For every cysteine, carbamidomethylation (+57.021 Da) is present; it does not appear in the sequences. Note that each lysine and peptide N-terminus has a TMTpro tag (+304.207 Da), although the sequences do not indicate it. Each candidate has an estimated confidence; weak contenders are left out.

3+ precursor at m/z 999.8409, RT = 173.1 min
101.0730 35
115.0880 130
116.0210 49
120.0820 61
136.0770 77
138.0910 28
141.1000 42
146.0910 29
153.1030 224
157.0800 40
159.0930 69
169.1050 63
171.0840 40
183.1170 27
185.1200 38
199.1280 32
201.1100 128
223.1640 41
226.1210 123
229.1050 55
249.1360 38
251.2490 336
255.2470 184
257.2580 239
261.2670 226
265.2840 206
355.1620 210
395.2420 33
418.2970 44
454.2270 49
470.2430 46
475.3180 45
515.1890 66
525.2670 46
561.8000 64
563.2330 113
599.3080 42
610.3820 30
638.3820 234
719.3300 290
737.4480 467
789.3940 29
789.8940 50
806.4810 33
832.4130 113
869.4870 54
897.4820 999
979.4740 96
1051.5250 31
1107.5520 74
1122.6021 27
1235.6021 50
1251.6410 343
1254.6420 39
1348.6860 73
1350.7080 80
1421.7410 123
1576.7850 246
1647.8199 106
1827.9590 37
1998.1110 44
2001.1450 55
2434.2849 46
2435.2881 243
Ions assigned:
  563.2330 y4+
  719.3300 y5+ +R
  832.4130 y6+ +I
  979.4740 y7+ +F
  1107.5520 y8+ +Q
  1235.6021 y9+ +Q
  1348.6860 y10+ +L
  1576.7850 y12+ +PM
  1647.8199 y13+ +A
  418.2970 b1+ +L
  475.3180 b2+ +G
  638.3820 b3+ +Y
  737.4480 b4+ +V
  897.4820 b5+ +C
  1122.6021 b7+ +PQ
  1251.6410 b8+ +E
  1350.7080 b9+ +V
  1421.7410 b10+ +A
  2435.2881 b18+
  610.3820 a3+
  869.4870 a5+
  226.1210 PQ internal
  355.1620 PQE internal
  454.2270 PQEV internal
  470.2430 PMLQ internal
  515.1890 CPQE internal
  525.2670 PQEVA internal
  120.0820 imm F
  136.0770 imm Y
  159.0930 imm W
Top hit: LGYVCPQEVAPMLQQFIRPWCT, probability 99%
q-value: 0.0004
Neutral mass: 2996.501 Da
Specificity: one end was not made by the enzyme
Order not fixed by the main ion series: P6-Q7, P11-M12, P19-T22

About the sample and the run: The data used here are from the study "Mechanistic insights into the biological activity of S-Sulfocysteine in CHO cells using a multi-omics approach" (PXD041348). The specimen is from Cricetulus griseus. Sample details: run type: fraction series; strain: CHO-K1 GS; material: cells; extract: tryptic peptides, high pH reversed-phase fraction; fraction: fraction 4. Protease: trypsin. The measurements were made on timsTOF Pro.